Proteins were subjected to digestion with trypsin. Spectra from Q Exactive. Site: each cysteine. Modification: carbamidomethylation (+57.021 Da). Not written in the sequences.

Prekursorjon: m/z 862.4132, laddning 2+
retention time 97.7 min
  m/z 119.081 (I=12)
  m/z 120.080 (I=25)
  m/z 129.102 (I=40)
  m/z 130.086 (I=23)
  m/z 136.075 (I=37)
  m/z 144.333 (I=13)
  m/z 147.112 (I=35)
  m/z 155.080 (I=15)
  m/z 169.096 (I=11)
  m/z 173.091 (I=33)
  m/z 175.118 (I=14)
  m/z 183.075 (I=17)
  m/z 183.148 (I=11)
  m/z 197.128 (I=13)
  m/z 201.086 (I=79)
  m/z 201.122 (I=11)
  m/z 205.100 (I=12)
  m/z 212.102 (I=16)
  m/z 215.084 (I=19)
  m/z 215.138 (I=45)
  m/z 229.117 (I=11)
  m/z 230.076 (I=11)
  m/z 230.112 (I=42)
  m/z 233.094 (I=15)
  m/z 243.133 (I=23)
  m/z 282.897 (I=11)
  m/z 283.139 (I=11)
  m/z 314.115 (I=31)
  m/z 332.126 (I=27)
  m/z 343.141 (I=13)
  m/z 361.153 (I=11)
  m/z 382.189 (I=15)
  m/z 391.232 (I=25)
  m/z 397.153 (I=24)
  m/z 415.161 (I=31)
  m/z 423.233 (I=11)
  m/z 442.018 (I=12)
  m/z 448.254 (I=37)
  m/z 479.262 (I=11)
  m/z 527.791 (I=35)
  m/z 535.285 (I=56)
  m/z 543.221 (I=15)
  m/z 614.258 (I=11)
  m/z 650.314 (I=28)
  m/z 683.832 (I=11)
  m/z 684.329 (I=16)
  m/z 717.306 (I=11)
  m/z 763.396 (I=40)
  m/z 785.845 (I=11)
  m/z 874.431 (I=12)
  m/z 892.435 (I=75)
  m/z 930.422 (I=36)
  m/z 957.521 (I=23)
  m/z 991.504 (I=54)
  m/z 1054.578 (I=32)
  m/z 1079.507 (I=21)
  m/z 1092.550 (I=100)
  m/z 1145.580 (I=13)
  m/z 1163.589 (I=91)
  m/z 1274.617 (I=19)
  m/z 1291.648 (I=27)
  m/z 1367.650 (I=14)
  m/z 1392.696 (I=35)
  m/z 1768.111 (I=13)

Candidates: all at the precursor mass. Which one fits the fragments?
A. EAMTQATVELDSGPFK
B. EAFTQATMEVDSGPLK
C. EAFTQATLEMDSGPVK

It's A: EAMTQATVELDSGPFK.

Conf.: 0.99
Annotation: imm F (120.08), y(1)-H2O (129.10), y(1)-NH3 (130.09), y(1) (147.11), internal GP (155.08), a(2) (173.09), b(2)-H2O (183.08), b(2) (201.09), internal TV (201.12), internal MT-CO (205.10), internal TQ-H2O (212.10), internal MT-H2O (215.08), internal EL-CO (215.14), internal VE (229.12), internal TQ (230.11), internal MT (233.09), internal EL (243.13), b(3)-H2O (314.12), b(3) (332.13), internal MTQ-H2O (343.14), internal MTQ (361.15), y(3) (391.23), b(4)-H2O (415.16), y(4) (448.25), y(5) (535.29), b(5)-H2O (543.22), b(6)-H2O (614.26), y(6) (650.31), y(7) (763.40), y(8)-H2O (874.43), y(8) (892.44), y(9) (991.50), y(10) (1092.55), y(11)-H2O (1145.58), y(11) (1163.59), y(12)-NH3 (1274.62), y(12) (1291.65), y(13) (1392.70)